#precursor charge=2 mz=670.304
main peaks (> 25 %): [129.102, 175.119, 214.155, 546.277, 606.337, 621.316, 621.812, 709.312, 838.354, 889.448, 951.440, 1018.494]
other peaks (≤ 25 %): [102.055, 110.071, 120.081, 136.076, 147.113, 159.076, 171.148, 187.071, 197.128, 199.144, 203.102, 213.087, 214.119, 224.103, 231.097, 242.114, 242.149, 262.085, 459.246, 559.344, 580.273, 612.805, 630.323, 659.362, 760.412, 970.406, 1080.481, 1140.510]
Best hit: GTTELEEEFER, probability 99%
Mods: none; Elemental formula: C56H86N14O24; Monoisotopic mass: 1338.5939 Da; Intensity explained: 28%; Cleavages seen: 7 of 10; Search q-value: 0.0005; Residues the ladder does not order: G1-T2, E8-E10
Identified fragments: 102.055 = imm E; 120.081 = imm F; 159.076 = b2; 175.119 = y1; 242.114 = b3-H2O; 580.273 = y4; 709.312 = y5; 838.354 = y6; 951.440 = y7; 1080.481 = y8

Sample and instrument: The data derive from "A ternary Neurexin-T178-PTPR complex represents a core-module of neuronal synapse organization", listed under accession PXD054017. The study's record names Mus musculus and Rattus norvegicus. Sample conditions: material: brain membrane fraction; treatment: none (input membranes); method: Q Exactive HF-X, HCD top25. Proteolytic enzyme: trypsin. Note that fragmentation was by HCD.